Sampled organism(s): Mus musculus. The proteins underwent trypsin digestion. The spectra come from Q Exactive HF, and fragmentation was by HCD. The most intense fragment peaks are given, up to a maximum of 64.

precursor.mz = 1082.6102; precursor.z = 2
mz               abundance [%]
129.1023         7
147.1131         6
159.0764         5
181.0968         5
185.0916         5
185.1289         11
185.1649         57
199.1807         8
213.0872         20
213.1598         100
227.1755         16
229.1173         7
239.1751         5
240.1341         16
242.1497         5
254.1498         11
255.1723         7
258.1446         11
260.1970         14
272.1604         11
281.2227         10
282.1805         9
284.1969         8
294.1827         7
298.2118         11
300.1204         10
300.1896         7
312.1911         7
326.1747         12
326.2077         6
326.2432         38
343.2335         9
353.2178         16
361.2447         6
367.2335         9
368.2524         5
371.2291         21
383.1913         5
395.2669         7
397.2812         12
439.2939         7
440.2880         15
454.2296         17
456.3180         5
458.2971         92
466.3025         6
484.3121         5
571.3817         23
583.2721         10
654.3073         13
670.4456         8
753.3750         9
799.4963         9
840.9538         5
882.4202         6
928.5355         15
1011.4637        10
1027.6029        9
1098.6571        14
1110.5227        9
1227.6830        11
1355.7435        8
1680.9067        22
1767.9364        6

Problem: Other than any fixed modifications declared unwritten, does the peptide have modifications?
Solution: None to report.

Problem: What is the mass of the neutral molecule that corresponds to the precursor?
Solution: (m/z − 1.00728) × 2 = 2163.206 Da.

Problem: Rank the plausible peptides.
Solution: VLLASPDLQEAVEEVLPTLK
Posterior probability: 0.99

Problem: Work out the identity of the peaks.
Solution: 147.1131 y1 +K | 260.1970 y2 +L | 361.2447 y3 +T | 458.2971 y4 +P | 571.3817 y5 +L | 670.4456 y6 +V | 799.4963 y7 +E | 928.5355 y8 +E | 1027.6029 y9 +V | 1227.6830 y11 +EA | 1355.7435 y12 +Q | 1680.9067 y15 +PDL | 840.9538 y15 2+ | 1767.9364 y16 +S | 213.1598 b2 +VL | 326.2432 b3 +L | 397.2812 b4 +A | 484.3121 b5 +S | 129.1023 y1-H2O | 343.2335 y3-H2O | 440.2880 y4-H2O | 466.3025 b5-H2O | 185.1649 a2 | 456.3180 a5 | 159.0764 AS internal | 185.0916 SP internal | 185.1289 LA internal | 199.1807 LL-CO internal | 213.0872 PD internal | 227.1755 LL internal | 229.1173 DL internal | 242.1497 LQ internal | 254.1498 LAS-H2O internal | 272.1604 LAS internal | 294.1827 LPT-H2O internal | 298.2118 LLA internal | 300.1204 SPD internal | 312.1911 LPT internal | 454.2296 PDLQ internal | 583.2721 PDLQE internal | 654.3073 PDLQEA internal

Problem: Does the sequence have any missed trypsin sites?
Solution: No missed sites.